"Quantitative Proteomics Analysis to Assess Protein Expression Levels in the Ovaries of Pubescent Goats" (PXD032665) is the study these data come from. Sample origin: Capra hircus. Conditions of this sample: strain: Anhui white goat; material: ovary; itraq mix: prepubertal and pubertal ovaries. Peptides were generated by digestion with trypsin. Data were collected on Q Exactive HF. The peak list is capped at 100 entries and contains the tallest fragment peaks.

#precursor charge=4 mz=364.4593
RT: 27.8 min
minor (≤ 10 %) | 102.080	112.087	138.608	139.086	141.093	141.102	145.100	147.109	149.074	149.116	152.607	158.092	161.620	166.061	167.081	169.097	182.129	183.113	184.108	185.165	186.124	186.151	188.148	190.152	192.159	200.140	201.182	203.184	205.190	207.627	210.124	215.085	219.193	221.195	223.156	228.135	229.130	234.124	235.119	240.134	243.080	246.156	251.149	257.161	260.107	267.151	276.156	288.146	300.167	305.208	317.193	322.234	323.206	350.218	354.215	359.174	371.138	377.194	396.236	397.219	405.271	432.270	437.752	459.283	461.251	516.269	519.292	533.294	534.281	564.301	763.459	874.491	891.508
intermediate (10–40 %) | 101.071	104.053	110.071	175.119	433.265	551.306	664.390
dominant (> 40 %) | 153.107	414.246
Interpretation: [iTRAQ8plex]-QMQVLHPAAR (firm)
PTMs: an iTRAQ 8-plex tag on the N-terminus
Molecular formula: C56[13C]7H107N20[15N]O16S
Mass error: -3.4 ppm
Matched intensity: 53%
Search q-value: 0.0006
Precursor neutral mass: 1453.808 Da
What each peak is:
| m/z | ion |
|---|---|
| 175.119 | y1+ |
| 246.156 | y2+ |
| 317.193 | y3+ |
| 414.246 | y4+ |
| 207.627 | y4++ |
| 551.306 | y5+ |
| 276.156 | y5++ |
| 664.390 | y6+ |
| 763.459 | y7+ |
| 891.508 | y8+ |
| 158.092 | y1-NH3+ |
| 229.130 | y2-NH3+ |
| 300.167 | y3-NH3+ |
| 396.236 | y4-H2O+ |
| 397.219 | y4-NH3+ |
| 534.281 | y5-NH3+ |
| 874.491 | y8-NH3+ |
| 437.752 | y8-NH3++ |
| 141.102 | internal PA-CO |
| 169.097 | internal PA |
| 200.140 | internal QV-CO |
| 223.156 | internal LH-CO |
| 228.135 | internal QV |
| 235.119 | internal HP |
| 240.134 | internal PAA |
| 251.149 | internal LH |
| 260.107 | internal MQ |
| 350.218 | internal VLH |
| 359.174 | internal MQV |
| 377.194 | internal HPAA |
| 101.071 | imm. Q |
| 104.053 | imm. M |
| 110.071 | imm. H |
| 112.087 | imm. R-NH3 |